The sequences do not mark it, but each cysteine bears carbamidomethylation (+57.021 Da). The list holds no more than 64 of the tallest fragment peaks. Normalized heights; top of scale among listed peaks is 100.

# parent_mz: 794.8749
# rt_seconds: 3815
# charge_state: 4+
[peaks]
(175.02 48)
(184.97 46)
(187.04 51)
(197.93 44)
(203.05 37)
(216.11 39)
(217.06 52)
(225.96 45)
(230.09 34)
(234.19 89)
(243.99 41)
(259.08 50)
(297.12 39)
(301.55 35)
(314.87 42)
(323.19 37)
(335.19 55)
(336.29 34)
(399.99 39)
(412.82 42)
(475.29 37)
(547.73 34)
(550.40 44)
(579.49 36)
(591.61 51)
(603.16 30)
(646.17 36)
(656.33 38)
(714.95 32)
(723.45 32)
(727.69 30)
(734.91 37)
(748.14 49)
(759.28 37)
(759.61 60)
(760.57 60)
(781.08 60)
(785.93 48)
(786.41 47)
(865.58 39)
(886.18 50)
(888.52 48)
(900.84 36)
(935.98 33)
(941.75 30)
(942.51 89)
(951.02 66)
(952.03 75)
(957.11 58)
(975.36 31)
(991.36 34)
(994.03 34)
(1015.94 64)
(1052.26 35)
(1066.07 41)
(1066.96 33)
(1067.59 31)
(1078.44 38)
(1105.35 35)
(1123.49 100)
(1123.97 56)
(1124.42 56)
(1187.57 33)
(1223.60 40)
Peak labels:
1123.49	y19^2
234.19	y2
951.02	y16^2
1015.94	y17^2
335.19	y3
591.61	y15^3
888.52	b16^2
1066.07	y18^2
1223.60	y21^2
759.28	y7
646.17	y6
1187.57	y20^2
Peptide candidates:
1. QGEDNSTAQDTEELEKEIREDLPVN[Deamidated]TSK (90%)
Mods: deamidation on N25; Molecular formula: C129H210N36O57; Theoretical neutral mass: 3175.4641 Da; Protein: Protein LYRIC (MTDH, Q86UE4); Location: 452-479; Observed mass: 3175.470 Da; Residues whose order the peaks leave open: Q1-T7, L14-K16, E17-D21, P23-N25, S27-K28

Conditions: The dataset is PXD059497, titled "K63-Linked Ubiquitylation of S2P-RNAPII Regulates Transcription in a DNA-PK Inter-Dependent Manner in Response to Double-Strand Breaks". The sample was obtained from Homo sapiens. Protease for the digest: trypsin. The fragmentation method was HCD, and the measurements were made on Orbitrap Fusion Lumos. Low-resolution MS/MS; allow 0.5 m/z on fragment masses.